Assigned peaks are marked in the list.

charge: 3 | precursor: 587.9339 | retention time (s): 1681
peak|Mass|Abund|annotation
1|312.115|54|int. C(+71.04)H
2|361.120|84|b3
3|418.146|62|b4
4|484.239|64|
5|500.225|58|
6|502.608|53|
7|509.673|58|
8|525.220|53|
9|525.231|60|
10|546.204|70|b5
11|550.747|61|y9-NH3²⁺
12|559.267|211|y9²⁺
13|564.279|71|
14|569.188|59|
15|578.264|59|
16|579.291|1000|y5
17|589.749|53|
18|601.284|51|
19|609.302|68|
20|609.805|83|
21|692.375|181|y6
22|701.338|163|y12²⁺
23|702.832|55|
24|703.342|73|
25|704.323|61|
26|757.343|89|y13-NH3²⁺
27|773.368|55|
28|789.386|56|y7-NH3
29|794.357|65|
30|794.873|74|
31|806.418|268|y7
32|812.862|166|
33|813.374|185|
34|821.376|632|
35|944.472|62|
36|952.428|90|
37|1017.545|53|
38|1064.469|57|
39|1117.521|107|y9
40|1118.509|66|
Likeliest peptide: C(+71.04)GEGQVC(+71.04)HNLPGSYR [near certain, 99%]
Modified residues: propionamide on C1 and propionamide on C7
Chemical formula: C72H112N24O24S2
Calculated mass: 1760.7723 Da
Intensity explained: 49%
Backbone bonds with an ion: 7 of 14
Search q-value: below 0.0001
Source protein: Fibulin-2 (FBLN2, P98095)
Residues: 869-883
Neutral mass: 1760.780 Da

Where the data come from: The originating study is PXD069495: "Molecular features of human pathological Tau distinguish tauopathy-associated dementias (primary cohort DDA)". Taxonomy: Homo sapiens. Cortex homogenised, sarkosyl-insoluble fraction isolated by ultracentrifugation, FASP trypsin digestion with acrylamide alkylation, C18 desalting; nanoElute C18 90 min gradient on timsTOF Pro in DDA-PASEF mode. Sample conditions: material: cerebral cortex; clinical group: Alzheimer disease; extract: sarkosyl-insoluble fraction. Proteins were cut into peptides with trypsin. Mass spectrometer used: timsTOF Pro.